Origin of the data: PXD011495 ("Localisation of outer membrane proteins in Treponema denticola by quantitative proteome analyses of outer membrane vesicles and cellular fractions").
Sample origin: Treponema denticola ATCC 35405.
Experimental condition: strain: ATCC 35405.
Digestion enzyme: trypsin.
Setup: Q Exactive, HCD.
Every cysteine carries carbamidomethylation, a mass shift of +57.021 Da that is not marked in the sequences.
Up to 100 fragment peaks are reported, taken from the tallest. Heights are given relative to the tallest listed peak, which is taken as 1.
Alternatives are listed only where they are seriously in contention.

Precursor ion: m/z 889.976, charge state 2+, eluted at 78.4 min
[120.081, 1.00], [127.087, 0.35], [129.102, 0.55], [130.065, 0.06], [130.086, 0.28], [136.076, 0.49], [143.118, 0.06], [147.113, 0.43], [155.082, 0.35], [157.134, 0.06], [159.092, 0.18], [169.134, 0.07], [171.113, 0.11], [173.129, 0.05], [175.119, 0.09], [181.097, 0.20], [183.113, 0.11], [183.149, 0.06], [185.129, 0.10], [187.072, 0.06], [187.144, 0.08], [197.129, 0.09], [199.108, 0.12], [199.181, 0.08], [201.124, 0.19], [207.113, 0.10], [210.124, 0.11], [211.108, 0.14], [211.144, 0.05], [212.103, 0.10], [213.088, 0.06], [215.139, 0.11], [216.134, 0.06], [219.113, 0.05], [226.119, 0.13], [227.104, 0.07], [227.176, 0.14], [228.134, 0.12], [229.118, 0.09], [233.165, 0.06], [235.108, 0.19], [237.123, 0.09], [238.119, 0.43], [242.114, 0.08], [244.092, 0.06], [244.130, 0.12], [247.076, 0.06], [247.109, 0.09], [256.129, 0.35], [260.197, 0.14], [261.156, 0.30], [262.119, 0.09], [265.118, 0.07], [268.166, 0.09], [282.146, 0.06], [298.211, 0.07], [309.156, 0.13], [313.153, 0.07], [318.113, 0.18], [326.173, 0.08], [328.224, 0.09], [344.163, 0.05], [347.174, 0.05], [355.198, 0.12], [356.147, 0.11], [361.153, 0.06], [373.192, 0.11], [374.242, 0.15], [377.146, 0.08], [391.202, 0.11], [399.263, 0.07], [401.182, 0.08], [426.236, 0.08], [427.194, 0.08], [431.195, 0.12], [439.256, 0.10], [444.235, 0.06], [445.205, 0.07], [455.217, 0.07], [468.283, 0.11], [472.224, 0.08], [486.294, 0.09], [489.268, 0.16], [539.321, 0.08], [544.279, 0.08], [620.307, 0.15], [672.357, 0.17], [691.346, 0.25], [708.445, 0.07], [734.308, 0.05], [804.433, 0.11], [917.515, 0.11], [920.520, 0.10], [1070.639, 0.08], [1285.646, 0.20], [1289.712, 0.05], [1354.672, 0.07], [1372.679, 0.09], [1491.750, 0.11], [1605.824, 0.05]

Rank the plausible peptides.
GPTYASATILIAMDLNK
Estimated confidence: 0.99

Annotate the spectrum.
127.087 -> a2+, 129.102 -> y1-H2O+, 130.086 -> y1-NH3+, 136.076 -> Y immonium, 147.113 -> y1+, 155.082 -> b2+, 228.134 -> a3+, 238.119 -> b3-H2O+, 244.130 -> y2-NH3+, 256.129 -> b3+, 261.156 -> y2+, 298.211 -> LIA internal, 318.113 -> AMD internal, 328.224 -> TIL internal, 374.242 -> y3+, 399.263 -> ATIL internal, 401.182 -> b4-H2O+, 431.195 -> IAMD internal, 472.224 -> b5-H2O+, 489.268 -> y4+, 620.307 -> y5+, 691.346 -> y6+, 804.433 -> y7+, 917.515 -> y8+, 1289.712 -> y12+